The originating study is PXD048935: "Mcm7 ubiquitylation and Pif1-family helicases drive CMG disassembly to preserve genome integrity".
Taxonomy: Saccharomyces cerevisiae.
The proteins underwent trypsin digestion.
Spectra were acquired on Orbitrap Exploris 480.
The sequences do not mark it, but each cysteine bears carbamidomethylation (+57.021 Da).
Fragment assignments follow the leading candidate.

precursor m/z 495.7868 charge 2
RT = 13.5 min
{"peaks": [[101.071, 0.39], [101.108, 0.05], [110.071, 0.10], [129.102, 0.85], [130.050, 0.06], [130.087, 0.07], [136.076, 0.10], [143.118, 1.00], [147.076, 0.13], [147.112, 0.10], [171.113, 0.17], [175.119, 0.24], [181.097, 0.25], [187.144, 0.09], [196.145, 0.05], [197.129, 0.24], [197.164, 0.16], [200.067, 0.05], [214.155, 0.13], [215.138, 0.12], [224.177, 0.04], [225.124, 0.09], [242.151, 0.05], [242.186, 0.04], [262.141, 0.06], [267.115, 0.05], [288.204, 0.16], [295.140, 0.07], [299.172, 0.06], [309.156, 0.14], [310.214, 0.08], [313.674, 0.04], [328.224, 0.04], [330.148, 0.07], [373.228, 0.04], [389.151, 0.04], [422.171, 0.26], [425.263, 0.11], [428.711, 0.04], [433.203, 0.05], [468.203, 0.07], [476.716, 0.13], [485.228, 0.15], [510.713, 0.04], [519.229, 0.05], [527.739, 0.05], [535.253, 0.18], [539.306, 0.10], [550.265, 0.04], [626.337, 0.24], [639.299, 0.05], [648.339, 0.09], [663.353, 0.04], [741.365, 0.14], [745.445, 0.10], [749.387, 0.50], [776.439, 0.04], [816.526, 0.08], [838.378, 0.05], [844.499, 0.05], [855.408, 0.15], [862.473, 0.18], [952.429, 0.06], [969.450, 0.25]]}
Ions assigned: {"y1 +K": 147.112, "y2 +D": 262.141, "y3 +C": 422.171, "y4 +I": 535.253, "y5 +L": 648.339, "y6 +T": 749.387, "y7 +I": 862.473, "b2 +KI": 242.186, "y1-18": 129.102, "y1-17": 130.087, "b2-18": 224.177, "a1": 101.108}
Candidates: {"KITLICDK": "high"}
Molecular formula: C43H79N11O13S
Theoretical neutral mass: 989.5580 Da
Mass error: +1.1 ppm
Bond coverage: 7 of 7
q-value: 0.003
Source protein: Protein DIA2 (DIA2, Q08496)
Residues: 427-434
Species: Saccharomyces cerevisiae
Precursor neutral mass: 989.559 Da
Residues whose order the peaks leave open: none